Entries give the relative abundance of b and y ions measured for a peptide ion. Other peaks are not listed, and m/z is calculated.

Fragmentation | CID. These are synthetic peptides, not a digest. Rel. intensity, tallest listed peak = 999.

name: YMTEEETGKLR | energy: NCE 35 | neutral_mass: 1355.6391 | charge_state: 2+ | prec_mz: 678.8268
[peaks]
287.687 Th / 9 <y5 2+>
288.203 Th / 79 <y2>
295.111 Th / 158 <b2>
352.208 Th / 12 <y6 2+>
396.159 Th / 94 <b3>
416.298 Th / 97 <y3>
416.730 Th / 97 <y7 2+>
473.319 Th / 174 <y4>
481.251 Th / 49 <y8 2+>
525.201 Th / 32 <b4>
531.775 Th / 999 <y9 2+>
535.229 Th / 12 <b9 2+>
574.367 Th / 290 <y5>
591.771 Th / 23 <b10 2+>
597.295 Th / 149 <y10 2+>
654.244 Th / 29 <b5>
703.410 Th / 358 <y6>
783.287 Th / 29 <b6>
832.452 Th / 468 <y7>
884.334 Th / 12 <b7>
941.356 Th / 17 <b8>
961.495 Th / 262 <y8>
1062.543 Th / 783 <y9>
1069.451 Th / 58 <b9>
1182.535 Th / 89 <b10>
1193.583 Th / 17 <y10>
END

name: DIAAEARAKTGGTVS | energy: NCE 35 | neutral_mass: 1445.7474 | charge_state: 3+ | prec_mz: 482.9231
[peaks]
205.118 Th / 4 <y2>
229.118 Th / 129 <b2>
300.155 Th / 22 <b3>
306.166 Th / 1 <y3>
325.179 Th / 1 <y7 2+>
363.187 Th / 1 <y4>
364.190 Th / 5 <b7 2+>
371.193 Th / 8 <b4>
420.209 Th / 5 <y5>
438.749 Th / 37 <y9 2+>
463.756 Th / 33 <b9 2+>
474.267 Th / 68 <y10 2+>
500.235 Th / 9 <b5>
514.280 Th / 3 <b10 2+>
521.257 Th / 4 <y6>
538.788 Th / 29 <y11 2+>
542.791 Th / 4 <b11 2+>
571.272 Th / 8 <b6>
571.302 Th / 8 <b12 2+>
574.307 Th / 96 <y12 2+>
609.826 Th / 999 <y13 2+>
621.826 Th / 47 <b13 2+>
649.352 Th / 5 <y7>
666.367 Th / 3 <y14 2+>
671.360 Th / 500 <b14 2+>
720.389 Th / 3 <y8>
727.373 Th / 7 <b7>
798.410 Th / 10 <b8>
876.490 Th / 1 <y9>
926.505 Th / 1 <b9>
947.527 Th / 1 <y10>
1084.575 Th / 1 <b11>
END

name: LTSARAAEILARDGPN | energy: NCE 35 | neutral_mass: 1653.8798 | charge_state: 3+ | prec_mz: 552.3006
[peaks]
215.139 Th / 51 <b2>
230.114 Th / 143 <y2>
265.158 Th / 1 <b5 2+>
279.635 Th / 1 <y5 2+>
287.135 Th / 30 <y3>
300.677 Th / 1 <b6 2+>
315.154 Th / 43 <y6 2+>
336.195 Th / 17 <b7 2+>
371.696 Th / 178 <y7 2+>
373.208 Th / 9 <b4>
400.717 Th / 104 <b8 2+>
402.162 Th / 115 <y4>
428.238 Th / 101 <y8 2+>
457.259 Th / 458 <b9 2+>
492.759 Th / 96 <y9 2+>
513.801 Th / 617 <b10 2+>
529.309 Th / 10 <b5>
558.263 Th / 138 <y5>
563.796 Th / 1 <y11 2+>
600.346 Th / 9 <b6>
627.370 Th / 294 <b12 2+>
629.300 Th / 874 <y6>
641.847 Th / 8 <y12 2+>
671.383 Th / 52 <b7>
677.365 Th / 19 <y13 2+>
684.883 Th / 152 <b13 2+>
713.394 Th / 999 <b14 2+>
720.881 Th / 390 <y14 2+>
742.384 Th / 307 <y7>
761.920 Th / 21 <b15 2+>
771.405 Th / 77 <y15 2+>
800.426 Th / 167 <b8>
855.468 Th / 40 <y8>
913.510 Th / 279 <b9>
984.511 Th / 37 <y9>
1026.594 Th / 19 <b10>
1055.548 Th / 1 <y10>
END

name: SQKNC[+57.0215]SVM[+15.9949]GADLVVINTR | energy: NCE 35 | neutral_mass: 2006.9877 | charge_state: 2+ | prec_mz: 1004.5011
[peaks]
344.193 Th / 56 <b3>
390.210 Th / 295 <y3>
458.236 Th / 150 <b4>
503.294 Th / 506 <y4>
529.304 Th / 57 <y10 2+>
540.234 Th / 37 <b10 2+>
602.362 Th / 843 <y5>
618.266 Th / 63 <b5>
652.356 Th / 110 <y12 2+>
701.430 Th / 448 <y6>
703.824 Th / 99 <b13 2+>
705.298 Th / 95 <b6>
753.358 Th / 33 <b14 2+>
804.367 Th / 337 <b7>
814.515 Th / 982 <y7>
832.908 Th / 122 <y15 2+>
896.956 Th / 999 <y16 2+>
917.445 Th / 346 <b17 2+>
929.541 Th / 840 <y8>
951.402 Th / 722 <b8>
960.985 Th / 766 <y17 2+>
1008.424 Th / 29 <b9>
1057.600 Th / 656 <y10>
1079.461 Th / 158 <b10>
1194.488 Th / 503 <b11>
1204.635 Th / 613 <y11>
1303.704 Th / 268 <y12>
1307.572 Th / 196 <b12>
1390.736 Th / 449 <y13>
1406.640 Th / 704 <b13>
1505.709 Th / 500 <b14>
1550.766 Th / 425 <y14>
1618.793 Th / 390 <b15>
1664.809 Th / 283 <y15>
1732.836 Th / 78 <b16>
1792.904 Th / 26 <y16>
1833.883 Th / 80 <b17>
END

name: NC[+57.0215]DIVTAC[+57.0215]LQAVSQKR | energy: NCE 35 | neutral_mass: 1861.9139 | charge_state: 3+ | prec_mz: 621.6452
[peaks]
175.119 Th / 3 <y1>
216.140 Th / 5 <y3 2+>
275.081 Th / 82 <b2>
303.214 Th / 6 <y2>
309.190 Th / 4 <y5 2+>
344.709 Th / 3 <y6 2+>
390.108 Th / 53 <b3>
431.272 Th / 7 <y3>
465.280 Th / 12 <y8 2+>
503.192 Th / 59 <b4>
518.305 Th / 22 <y4>
545.295 Th / 46 <y9 2+>
580.814 Th / 108 <y10 2+>
602.260 Th / 112 <b5>
617.373 Th / 1 <y5>
631.338 Th / 254 <y11 2+>
680.872 Th / 526 <y12 2+>
688.410 Th / 23 <y6>
703.308 Th / 10 <b6>
737.414 Th / 259 <y13 2+>
774.345 Th / 16 <b7>
794.927 Th / 999 <y14 2+>
816.469 Th / 61 <y7>
874.943 Th / 41 <y15 2+>
929.553 Th / 21 <y8>
934.376 Th / 5 <b8>
1047.460 Th / 6 <b9>
1089.583 Th / 2 <y9>
1160.620 Th / 1 <y10>
1246.555 Th / 1 <b11>
END

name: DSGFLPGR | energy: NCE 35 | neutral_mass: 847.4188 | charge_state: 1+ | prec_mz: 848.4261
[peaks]
260.088 Th / 6 <b3>
329.193 Th / 262 <y3>
407.156 Th / 56 <b4>
442.277 Th / 69 <y4>
520.240 Th / 31 <b5>
589.346 Th / 68 <y5>
617.293 Th / 27 <b6>
646.367 Th / 85 <y6>
674.314 Th / 38 <b7>
733.399 Th / 999 <y7>
END

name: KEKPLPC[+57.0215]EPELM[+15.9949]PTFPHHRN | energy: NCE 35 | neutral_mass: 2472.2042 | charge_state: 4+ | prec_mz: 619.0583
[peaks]
199.464 Th / 12 <b5 3+>
231.815 Th / 2 <b6 3+>
242.150 Th / 6 <b4 2+>
258.145 Th / 44 <b2>
282.143 Th / 15 <y4 2+>
285.158 Th / 2 <b7 3+>
289.162 Th / 29 <y2>
298.692 Th / 5 <b5 2+>
303.488 Th / 2 <y7 3+>
328.172 Th / 8 <b8 3+>
330.670 Th / 73 <y5 2+>
347.218 Th / 23 <b6 2+>
384.850 Th / 11 <y9 3+>
386.240 Th / 30 <b3>
403.538 Th / 12 <b10 3+>
404.204 Th / 14 <y6 2+>
422.545 Th / 12 <y10 3+>
426.221 Th / 62 <y3>
427.234 Th / 65 <b7 2+>
441.232 Th / 15 <b11 3+>
454.728 Th / 22 <y7 2+>
465.559 Th / 11 <y11 3+>
483.293 Th / 155 <b4>
490.244 Th / 34 <b12 3+>
491.755 Th / 389 <b8 2+>
497.910 Th / 178 <y12 3+>
503.254 Th / 153 <y8 2+>
522.595 Th / 19 <b13 3+>
540.281 Th / 22 <b9 2+>
540.924 Th / 50 <y13 3+>
556.277 Th / 53 <b14 3+>
563.280 Th / 47 <y4>
576.772 Th / 92 <y9 2+>
594.268 Th / 92 <y14 3+>
596.377 Th / 219 <b5>
604.803 Th / 71 <b10 2+>
605.300 Th / 132 <b15 3+>
626.619 Th / 39 <y15 3+>
633.314 Th / 89 <y10 2+>
637.651 Th / 29 <b16 3+>
660.332 Th / 203 <y5>
661.345 Th / 167 <b11 2+>
664.314 Th / 14 <y16 3+>
683.338 Th / 27 <b17 3+>
693.429 Th / 17 <b6>
696.664 Th / 74 <y17 3+>
697.835 Th / 93 <y11 2+>
729.024 Th / 33 <b18 3+>
734.862 Th / 161 <b12 2+>
739.363 Th / 128 <y18 3+>
746.362 Th / 999 <y12 2+>
781.057 Th / 347 <b19 3+>
807.401 Th / 78 <y6>
810.883 Th / 98 <y13 2+>
833.913 Th / 34 <b14 2+>
853.460 Th / 35 <b7>
890.898 Th / 37 <y14 2+>
907.447 Th / 75 <b15 2+>
908.449 Th / 26 <y7>
939.425 Th / 48 <y15 2+>
955.973 Th / 7 <b16 2+>
982.503 Th / 116 <b8>
995.967 Th / 4 <y16 2+>
1005.501 Th / 86 <y8>
1024.503 Th / 8 <b17 2+>
1044.493 Th / 31 <y17 2+>
1079.555 Th / 1 <b9>
1108.541 Th / 8 <y18 2+>
1152.537 Th / 3 <y9>
1173.062 Th / 1 <y19 2+>
1208.598 Th / 3 <b10>
1265.621 Th / 1 <y10>
1321.682 Th / 1 <b11>
1468.717 Th / 1 <b12>
1491.716 Th / 1 <y12>
END